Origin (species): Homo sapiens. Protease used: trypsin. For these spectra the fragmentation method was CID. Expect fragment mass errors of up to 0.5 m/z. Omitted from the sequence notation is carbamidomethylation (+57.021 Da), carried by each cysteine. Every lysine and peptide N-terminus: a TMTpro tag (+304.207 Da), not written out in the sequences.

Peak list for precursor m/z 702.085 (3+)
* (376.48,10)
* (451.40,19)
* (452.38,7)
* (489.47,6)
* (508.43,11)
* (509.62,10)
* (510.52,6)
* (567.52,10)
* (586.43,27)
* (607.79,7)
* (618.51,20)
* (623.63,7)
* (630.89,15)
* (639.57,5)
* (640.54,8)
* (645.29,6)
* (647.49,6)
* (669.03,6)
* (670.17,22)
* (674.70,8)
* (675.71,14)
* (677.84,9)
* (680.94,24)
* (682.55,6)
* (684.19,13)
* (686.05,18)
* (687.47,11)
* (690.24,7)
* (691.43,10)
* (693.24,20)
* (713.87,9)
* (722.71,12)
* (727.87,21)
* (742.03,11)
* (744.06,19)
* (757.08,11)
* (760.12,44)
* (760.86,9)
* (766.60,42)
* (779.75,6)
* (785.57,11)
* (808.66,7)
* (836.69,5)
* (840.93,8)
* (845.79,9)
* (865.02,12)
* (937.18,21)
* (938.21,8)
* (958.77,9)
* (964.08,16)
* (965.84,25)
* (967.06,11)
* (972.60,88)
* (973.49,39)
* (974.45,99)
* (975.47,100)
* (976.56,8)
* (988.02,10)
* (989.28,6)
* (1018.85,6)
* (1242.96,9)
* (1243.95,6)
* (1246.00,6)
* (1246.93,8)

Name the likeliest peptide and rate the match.
1) AIEVQIQKPQEGR: 0.99

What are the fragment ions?
y5 at 586.43; y10^2+ at 744.06; y12^2+ at 865.02; b3 at 618.51; b6 at 958.77; b8^2+ at 760.12; b11^2+ at 937.18; b12^2+ at 965.84

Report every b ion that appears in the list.
b3, b6, b8, b11 and b12.

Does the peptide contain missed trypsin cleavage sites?
No, none.

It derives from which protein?
Histone-lysine N-methyltransferase SETDB2 (SETDB2, Q96T68), residues 588 to 600.